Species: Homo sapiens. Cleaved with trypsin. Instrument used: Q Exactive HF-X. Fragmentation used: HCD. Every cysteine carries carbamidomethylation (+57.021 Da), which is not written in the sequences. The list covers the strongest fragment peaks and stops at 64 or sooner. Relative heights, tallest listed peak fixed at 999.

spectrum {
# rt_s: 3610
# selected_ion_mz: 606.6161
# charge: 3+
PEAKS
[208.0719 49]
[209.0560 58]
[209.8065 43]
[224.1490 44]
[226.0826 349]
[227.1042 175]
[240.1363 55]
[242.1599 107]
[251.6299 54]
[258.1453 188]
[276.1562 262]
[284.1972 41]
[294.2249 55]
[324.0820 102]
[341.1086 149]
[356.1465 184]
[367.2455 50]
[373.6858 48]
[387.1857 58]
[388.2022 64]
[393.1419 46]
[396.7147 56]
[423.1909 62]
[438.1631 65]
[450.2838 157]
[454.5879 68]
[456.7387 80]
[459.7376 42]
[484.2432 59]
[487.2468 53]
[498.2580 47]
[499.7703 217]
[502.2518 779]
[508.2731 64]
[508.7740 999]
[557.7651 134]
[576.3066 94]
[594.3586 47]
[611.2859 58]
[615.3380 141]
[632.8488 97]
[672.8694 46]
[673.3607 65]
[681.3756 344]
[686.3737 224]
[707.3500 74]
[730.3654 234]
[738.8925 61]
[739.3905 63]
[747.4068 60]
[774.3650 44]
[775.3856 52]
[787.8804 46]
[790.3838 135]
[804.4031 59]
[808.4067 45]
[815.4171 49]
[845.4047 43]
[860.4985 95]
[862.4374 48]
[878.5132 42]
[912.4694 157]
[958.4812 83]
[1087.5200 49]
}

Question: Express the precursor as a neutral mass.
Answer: Using (m/z − 1.00728) × 3, the mass is 1816.826 Da.

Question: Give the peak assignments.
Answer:
y2 +EK 276.1562
y4 +PE 502.2518
y4++ 251.6299
y5 +L 615.3380
y6 +A 686.3737
y7 +E 815.4171
y8 +P 912.4694
y8++ 456.7387
y12++ 730.3654
y12+++ 487.2468
y13++ +D 787.8804
y2-H2O 258.1453
y3-H2O 387.1857
y4-H2O 484.2432
y9-H3PO4++ 498.2580
y10-H3PO4++ 576.3066
y11-H3PO4++ 632.8488
y12-H3PO4++ 681.3756
y13-H3PO4++ 738.8925
b2-H2O 226.0826
b3-H2O 341.1086
b4-H2O 438.1631
b6-H2O 707.3500
internal PE 227.1042
internal PEE 356.1465
internal PLR 367.2455
y13-H3PO4++ iso1 739.3905

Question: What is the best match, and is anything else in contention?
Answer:
1. ENDPLRT[Phospho]PEALPEEK, probability 99%